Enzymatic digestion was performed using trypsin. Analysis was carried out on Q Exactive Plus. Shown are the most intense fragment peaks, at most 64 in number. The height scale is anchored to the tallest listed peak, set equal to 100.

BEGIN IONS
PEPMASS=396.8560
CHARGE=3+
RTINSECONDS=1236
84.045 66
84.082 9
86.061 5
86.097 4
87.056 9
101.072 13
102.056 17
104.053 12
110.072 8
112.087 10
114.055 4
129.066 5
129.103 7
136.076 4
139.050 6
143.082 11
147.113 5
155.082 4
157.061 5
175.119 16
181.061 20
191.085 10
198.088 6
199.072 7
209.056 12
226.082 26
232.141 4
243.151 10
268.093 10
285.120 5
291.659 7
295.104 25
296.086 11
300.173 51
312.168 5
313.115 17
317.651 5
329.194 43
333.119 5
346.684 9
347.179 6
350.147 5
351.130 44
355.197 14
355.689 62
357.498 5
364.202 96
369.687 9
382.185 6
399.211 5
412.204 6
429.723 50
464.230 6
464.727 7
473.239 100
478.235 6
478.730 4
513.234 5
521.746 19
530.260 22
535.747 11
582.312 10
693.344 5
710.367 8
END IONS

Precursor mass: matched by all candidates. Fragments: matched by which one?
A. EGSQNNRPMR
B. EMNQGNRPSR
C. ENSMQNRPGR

It's C: ENSMQNRPGR.

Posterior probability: 99%
Ion assignments: 473.239 [y8^2] | 364.202 [y6^2] | 84.045 [immonium E-H2O] | 355.689 [y6-NH3^2] | 300.173 [y5^2] | 429.723 [y7^2] | 329.194 [y3] | 226.082 [b2-H2O] | 530.260 [y9^2] | 521.746 [y9-NH3^2] | 313.115 [b3-H2O] | 102.056 [a1] | 175.119 [y1] | 101.072 [immonium Q] | 104.053 [immonium M] | 243.151 [y4^2] | 112.087 [immonium R-NH3] | 582.312 [y5-NH3] | 87.056 [immonium N] | 710.367 [y6-NH3] | 291.659 [y5-NH3^2] | 464.727 [y8-NH3^2] | 464.230 [y8-H2O^2] | 312.168 [y3-NH3] | 399.211 [int. QNR] | 232.141 [y2] | 155.082 [int. PG]